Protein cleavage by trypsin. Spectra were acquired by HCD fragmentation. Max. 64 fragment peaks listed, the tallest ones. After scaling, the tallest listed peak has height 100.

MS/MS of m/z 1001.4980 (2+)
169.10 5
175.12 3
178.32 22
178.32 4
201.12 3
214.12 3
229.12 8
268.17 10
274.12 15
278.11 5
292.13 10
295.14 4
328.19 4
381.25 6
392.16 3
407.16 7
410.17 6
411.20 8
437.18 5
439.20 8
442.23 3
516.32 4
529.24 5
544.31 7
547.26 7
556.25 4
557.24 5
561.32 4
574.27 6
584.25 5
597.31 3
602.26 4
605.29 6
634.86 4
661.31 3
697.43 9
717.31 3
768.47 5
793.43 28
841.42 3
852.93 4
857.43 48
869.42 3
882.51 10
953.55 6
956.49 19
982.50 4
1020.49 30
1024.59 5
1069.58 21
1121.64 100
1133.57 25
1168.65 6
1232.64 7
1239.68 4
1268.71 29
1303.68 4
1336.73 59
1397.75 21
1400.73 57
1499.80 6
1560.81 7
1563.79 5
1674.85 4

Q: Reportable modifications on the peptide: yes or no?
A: Yes, report oxidation on M16.

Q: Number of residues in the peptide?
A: 17 residues in total.

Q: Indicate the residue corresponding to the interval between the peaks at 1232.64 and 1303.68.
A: gap=71.04; residue=alanine (A); residue mass=71.04

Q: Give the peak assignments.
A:
| m/z | ion |
|---|---|
| 175.12 | y1 |
| 268.17 | internal PAV |
| 274.12 | b3-18 |
| 292.13 | b3 |
| 381.25 | internal PAVL |
| 411.20 | a4 |
| 439.20 | b4 |
| 544.31 | internal PAVLY |
| 547.26 | y4 |
| 574.27 | a5 |
| 584.25 | b5-18 |
| 597.31 | y5-64 |
| 602.26 | b5 |
| 661.31 | y5 |
| 793.43 | y7-64 |
| 841.42 | a8 |
| 857.43 | y7 |
| 869.42 | b8 |
| 956.49 | y8-64 |
| 982.50 | b9 |
| 1020.49 | y8 |
| 1069.58 | y9-64 |
| 1133.57 | y9 |
| 1168.65 | y10-64 |
| 1232.64 | y10 |
| 1239.68 | y11-64 |
| 1303.68 | y11 |
| 1336.73 | y12-64 |
| 1400.73 | y12 |
| 1499.80 | y13-64 |
| 1563.79 | y13 |

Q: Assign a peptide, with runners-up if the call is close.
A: GSFFYPAVLYPVNPQM[Oxidation]R
Probability: 99%

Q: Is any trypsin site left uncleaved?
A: None were missed.

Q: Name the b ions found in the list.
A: b3, b4, b5, b8 and b9.

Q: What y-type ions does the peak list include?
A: y1, y4, y5, y7, y8, y9, y10, y11, y12 and y13.